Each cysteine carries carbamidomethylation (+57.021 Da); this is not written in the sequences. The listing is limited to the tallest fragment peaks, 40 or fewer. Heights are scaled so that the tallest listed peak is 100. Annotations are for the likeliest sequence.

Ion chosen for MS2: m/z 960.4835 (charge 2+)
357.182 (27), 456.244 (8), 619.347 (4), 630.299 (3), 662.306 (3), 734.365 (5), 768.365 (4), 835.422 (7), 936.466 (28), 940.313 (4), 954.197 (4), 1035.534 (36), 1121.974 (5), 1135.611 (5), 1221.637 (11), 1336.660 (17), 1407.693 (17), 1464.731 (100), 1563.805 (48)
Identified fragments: 619.347 is y6+, 734.365 is y7+ +D, 835.422 is y8+ +T, 936.466 is y9+ +T, 1035.534 is y10+ +V, 1221.637 is y12+ +SV, 1336.660 is y13+ +D, 1407.693 is y14+ +A, 1464.731 is y15+ +G, 1563.805 is y16+ +V, 357.182 is b4+, 456.244 is b5+ +V, 768.365 is b9-H2O+
Putative peptide: DAAVVGADSVVTTDSSAVQK (0.99)
Mods: none; Monoisotopic mass: 1918.9484 Da; Matched intensity: 93%; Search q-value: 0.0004; Observed mass: 1918.952 Da

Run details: Source organism: Arabidopsis thaliana. The sample: strain: Col-0; time: 2.5 weeks growth; medium: soil, 16 hour photoperiod. Proteolysis: trypsin. Instrument used: Q Exactive.